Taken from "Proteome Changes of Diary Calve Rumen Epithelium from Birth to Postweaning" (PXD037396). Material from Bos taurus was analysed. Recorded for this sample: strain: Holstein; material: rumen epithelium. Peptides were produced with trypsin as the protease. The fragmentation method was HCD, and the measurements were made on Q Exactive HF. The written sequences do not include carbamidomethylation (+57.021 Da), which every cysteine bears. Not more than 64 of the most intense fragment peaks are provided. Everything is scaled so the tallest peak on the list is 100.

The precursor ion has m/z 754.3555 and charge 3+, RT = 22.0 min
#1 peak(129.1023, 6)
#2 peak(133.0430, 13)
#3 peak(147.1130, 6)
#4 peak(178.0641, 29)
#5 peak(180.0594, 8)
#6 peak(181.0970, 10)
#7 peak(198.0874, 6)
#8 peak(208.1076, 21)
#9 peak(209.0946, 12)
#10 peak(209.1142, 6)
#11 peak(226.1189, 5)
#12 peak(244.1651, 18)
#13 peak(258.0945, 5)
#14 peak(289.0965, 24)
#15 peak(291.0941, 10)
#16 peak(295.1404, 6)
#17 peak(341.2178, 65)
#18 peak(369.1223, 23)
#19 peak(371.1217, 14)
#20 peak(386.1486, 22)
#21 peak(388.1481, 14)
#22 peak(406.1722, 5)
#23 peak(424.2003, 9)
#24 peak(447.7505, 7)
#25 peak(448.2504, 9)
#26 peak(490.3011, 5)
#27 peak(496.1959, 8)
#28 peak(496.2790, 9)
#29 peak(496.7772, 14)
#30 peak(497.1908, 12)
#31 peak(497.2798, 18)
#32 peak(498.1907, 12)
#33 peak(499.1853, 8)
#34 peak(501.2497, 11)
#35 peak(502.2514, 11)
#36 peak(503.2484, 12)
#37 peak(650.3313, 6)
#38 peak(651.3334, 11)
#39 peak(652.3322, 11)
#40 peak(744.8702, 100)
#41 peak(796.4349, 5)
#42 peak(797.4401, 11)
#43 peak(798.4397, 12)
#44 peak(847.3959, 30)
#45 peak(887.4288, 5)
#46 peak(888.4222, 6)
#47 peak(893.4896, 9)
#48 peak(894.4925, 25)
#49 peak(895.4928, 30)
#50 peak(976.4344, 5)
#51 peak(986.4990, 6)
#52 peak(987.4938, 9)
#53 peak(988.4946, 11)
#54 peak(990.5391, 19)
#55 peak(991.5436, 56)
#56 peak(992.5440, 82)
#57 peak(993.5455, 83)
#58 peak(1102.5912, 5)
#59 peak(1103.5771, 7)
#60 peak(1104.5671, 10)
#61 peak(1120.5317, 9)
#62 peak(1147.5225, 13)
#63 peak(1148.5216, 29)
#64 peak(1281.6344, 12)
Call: DKVVQLEANCQEPCQDTVK
Match confidence: 0.60
Other contenders: none close
Peak labels:
#1 peak(129.1023, 6) y1-18
#2 peak(133.0430, 13) immonium C(cam)
#3 peak(147.1130, 6) y1
#4 peak(178.0641, 29) ?
#5 peak(180.0594, 8) ?
#6 peak(181.0970, 10) ?
#7 peak(198.0874, 6) ?
#8 peak(208.1076, 21) ?
#9 peak(209.0946, 12) ?
#10 peak(209.1142, 6) ?
#11 peak(226.1189, 5) b2-18
#12 peak(244.1651, 18) ?
#13 peak(258.0945, 5) ?
#14 peak(289.0965, 24) ?
#15 peak(291.0941, 10) ?
#16 peak(295.1404, 6) ?
#17 peak(341.2178, 65) ?
#18 peak(369.1223, 23) ?
#19 peak(371.1217, 14) ?
#20 peak(386.1486, 22) ?
#21 peak(388.1481, 14) ?
#22 peak(406.1722, 5) ?
#23 peak(424.2003, 9) y7(2+)
#24 peak(447.7505, 7) ?
#25 peak(448.2504, 9) ?
#26 peak(490.3011, 5) ?
#27 peak(496.1959, 8) ?
#28 peak(496.2790, 9) ?
#29 peak(496.7772, 14) ?
#30 peak(497.1908, 12) ?
#31 peak(497.2798, 18) ?
#32 peak(498.1907, 12) ?
#33 peak(499.1853, 8) ?
#34 peak(501.2497, 11) ?
#35 peak(502.2514, 11) ?
#36 peak(503.2484, 12) ?
#37 peak(650.3313, 6) ?
#38 peak(651.3334, 11) ?
#39 peak(652.3322, 11) ?
#40 peak(744.8702, 100) ?
#41 peak(796.4349, 5) ?
#42 peak(797.4401, 11) ?
#43 peak(798.4397, 12) ?
#44 peak(847.3959, 30) y7
#45 peak(887.4288, 5) ?
#46 peak(888.4222, 6) ?
#47 peak(893.4896, 9) ?
#48 peak(894.4925, 25) ?
#49 peak(895.4928, 30) ?
#50 peak(976.4344, 5) y8
#51 peak(986.4990, 6) ?
#52 peak(987.4938, 9) ?
#53 peak(988.4946, 11) ?
#54 peak(990.5391, 19) ?
#55 peak(991.5436, 56) ?
#56 peak(992.5440, 82) ?
#57 peak(993.5455, 83) ?
#58 peak(1102.5912, 5) ?
#59 peak(1103.5771, 7) ?
#60 peak(1104.5671, 10) ?
#61 peak(1120.5317, 9) ?
#62 peak(1147.5225, 13) ?
#63 peak(1148.5216, 29) ?
#64 peak(1281.6344, 12) ?